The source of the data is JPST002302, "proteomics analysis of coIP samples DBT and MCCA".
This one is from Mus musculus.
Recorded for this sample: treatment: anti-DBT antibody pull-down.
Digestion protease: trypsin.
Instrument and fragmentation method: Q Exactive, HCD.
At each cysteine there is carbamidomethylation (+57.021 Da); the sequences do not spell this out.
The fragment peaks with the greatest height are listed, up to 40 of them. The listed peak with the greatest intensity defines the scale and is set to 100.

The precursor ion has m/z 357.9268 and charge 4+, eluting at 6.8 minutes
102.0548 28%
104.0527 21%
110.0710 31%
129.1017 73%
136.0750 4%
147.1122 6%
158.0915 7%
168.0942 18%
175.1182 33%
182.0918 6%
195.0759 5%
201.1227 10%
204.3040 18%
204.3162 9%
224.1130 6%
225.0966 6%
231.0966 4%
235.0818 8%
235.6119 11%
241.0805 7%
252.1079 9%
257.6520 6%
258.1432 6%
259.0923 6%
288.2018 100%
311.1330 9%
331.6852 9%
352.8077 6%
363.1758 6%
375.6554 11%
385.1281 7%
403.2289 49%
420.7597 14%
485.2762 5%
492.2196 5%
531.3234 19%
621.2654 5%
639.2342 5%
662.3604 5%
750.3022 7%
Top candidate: KNHEEEMKDLR [0.99]
Monoisotopic mass: 1427.6827 Da
Error: -3.2 ppm
Explained intensity: 65%
Taxon: Homo sapiens
Stretches of unproven order: K1-E6
Ion assignments:
102.0548 28% "imm E"
104.0527 21% "imm M"
110.0710 31% "imm H"
129.1017 73% "?"
136.0750 4% "?"
147.1122 6% "?"
158.0915 7% "y1-17"
168.0942 18% "?"
175.1182 33% "y1"
182.0918 6% "b3-17^2"
195.0759 5% "?"
201.1227 10% "?"
204.3040 18% "?"
204.3162 9% "?"
224.1130 6% "int. NH-28"
225.0966 6% "?"
231.0966 4% "int. EE-28"
235.0818 8% "?"
235.6119 11% "?"
241.0805 7% "int. EE-18"
252.1079 9% "int. NH"
257.6520 6% "y4-17^2"
258.1432 6% "?"
259.0923 6% "int. EE"
288.2018 100% "y2"
311.1330 9% "b5-17^2"
331.6852 9% "y5^2"
352.8077 6% "?"
363.1758 6% "b3-17"
375.6554 11% "b6-17^2"
385.1281 7% "?"
403.2289 49% "y3"
420.7597 14% "?"
485.2762 5% "?"
492.2196 5% "b4-17"
531.3234 19% "y4"
621.2654 5% "b5-17"
639.2342 5% "?"
662.3604 5% "y5"
750.3022 7% "b6-17"